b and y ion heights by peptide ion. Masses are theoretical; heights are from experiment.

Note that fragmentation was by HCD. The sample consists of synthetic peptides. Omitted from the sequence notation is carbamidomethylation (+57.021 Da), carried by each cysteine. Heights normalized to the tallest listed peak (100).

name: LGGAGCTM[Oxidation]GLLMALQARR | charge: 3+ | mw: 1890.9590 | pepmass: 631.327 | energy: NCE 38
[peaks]
- 175.12 100 [y1]
- 228.13 76 [b3]
- 564.84 68 [y10(2+)]
- 171.11 61 [b2]
- 688.88 36 [y12(2+)]
- 889.94 34 [y17(2+)]
- 797.40 32 [y14(2+)]
- 638.35 28 [y11(2+)]
- 479.78 25 [y8(2+)]
- 423.24 12 [y7(2+)]
- 768.89 12 [y13(2+)]
- 845.48 11 [y7]
- 861.43 10 [y16(2+)]
//

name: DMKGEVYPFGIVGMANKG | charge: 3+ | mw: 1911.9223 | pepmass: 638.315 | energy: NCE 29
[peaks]
- 577.28 100 [y6]
- 823.37 78 [b7]
- 676.34 59 [y7]
- 545.79 43 [y11(2+)]
- 846.45 42 [y9]
- 1124.51 37 [b10]
- 660.30 37 [b6]
- 562.76 21 [b10(2+)]
- 389.21 16 [y4]
- 460.71 15 [b8(2+)]
- 520.25 14 [y5]
- 993.52 14 [y10]
- 318.18 13 [y3]
- 1090.57 12 [y11]
- 1237.59 12 [b11]
- 204.13 12 [y2]
- 338.68 11 [y7(2+)]
- 789.43 11 [y8]
- 561.23 10 [b5]
- 619.30 6 [b11(2+)]
- 534.25 5 [b9(2+)]
- 1067.49 5 [b9]
- 412.19 5 [b7(2+)]
- 627.32 5 [y12(2+)]
//

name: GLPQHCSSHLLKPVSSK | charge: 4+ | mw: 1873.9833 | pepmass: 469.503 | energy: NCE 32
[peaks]
- 568.97 100 [y15(3+)]
- 740.39 32 [y13(2+)]
- 517.30 32 [y5]
- 171.11 25 [b2]
- 493.93 22 [y13(3+)]
- 147.11 13 [y1]
- 758.48 11 [y7]
- 259.15 11 [y5(2+)]
- 321.18 10 [y3]
- 671.86 10 [y12(2+)]
- 645.39 9 [y6]
- 234.14 8 [y2]
- 504.81 6 [y9(2+)]
- 436.28 5 [y8(2+)]
- 804.42 4 [y14(2+)]
- 420.25 4 [y4]
- 871.56 3 [y8]
- 448.24 3 [y12(3+)]
//

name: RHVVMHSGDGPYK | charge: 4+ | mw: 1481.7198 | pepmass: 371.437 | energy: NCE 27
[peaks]
- 538.76 100 [b10(2+)]
- 294.17 48 [b2]
- 147.11 40 [y1]
- 359.51 33 [b10(3+)]
- 623.34 28 [b5]
- 380.71 27 [b6(2+)]
- 464.25 21 [y4]
- 510.25 21 [b9(2+)]
- 496.22 20 [y9(2+)]
- 147.59 18 [b2(2+)]
- 492.30 17 [b4]
- 407.23 17 [y3]
- 340.50 15 [b9(3+)]
- 723.33 14 [y7]
- 393.24 14 [b3]
- 310.18 14 [y2]
- 430.70 13 [y8(2+)]
- 579.28 13 [y5]
- 254.14 11 [b6(3+)]
- 246.66 9 [b4(2+)]
//